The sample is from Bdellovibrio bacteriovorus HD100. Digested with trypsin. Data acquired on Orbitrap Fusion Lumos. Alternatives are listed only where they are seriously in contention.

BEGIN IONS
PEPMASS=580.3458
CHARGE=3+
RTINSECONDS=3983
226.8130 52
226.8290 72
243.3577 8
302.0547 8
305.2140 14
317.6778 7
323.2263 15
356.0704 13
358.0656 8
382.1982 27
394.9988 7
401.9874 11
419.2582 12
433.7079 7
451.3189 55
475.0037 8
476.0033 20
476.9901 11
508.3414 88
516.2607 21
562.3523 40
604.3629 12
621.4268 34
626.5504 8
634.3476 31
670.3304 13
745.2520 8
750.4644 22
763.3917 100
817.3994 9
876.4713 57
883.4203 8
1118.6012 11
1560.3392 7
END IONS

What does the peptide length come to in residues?
Peptide length = 10 residues.

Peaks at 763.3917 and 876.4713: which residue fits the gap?
Subtraction gives 113.0796, which matches the residue mass of leucine or isoleucine (L/I) (113.0841).

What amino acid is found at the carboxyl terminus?
Lysine [K].

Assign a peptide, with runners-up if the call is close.
(tmtpro)-NSQELIELGK(tmtpro), confident

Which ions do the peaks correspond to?
cleaved tag at 305.2140, b1 at 419.2582, y1 at 451.3189, y2 at 508.3414, y3 at 621.4268, b3 at 634.3476, y4 at 750.4644, b4 at 763.3917, b5 at 876.4713, b7 at 1118.6012

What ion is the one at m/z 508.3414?
The signal at m/z 508.3414 corresponds to y2, namely the last 2 residues (GK), charge 1+.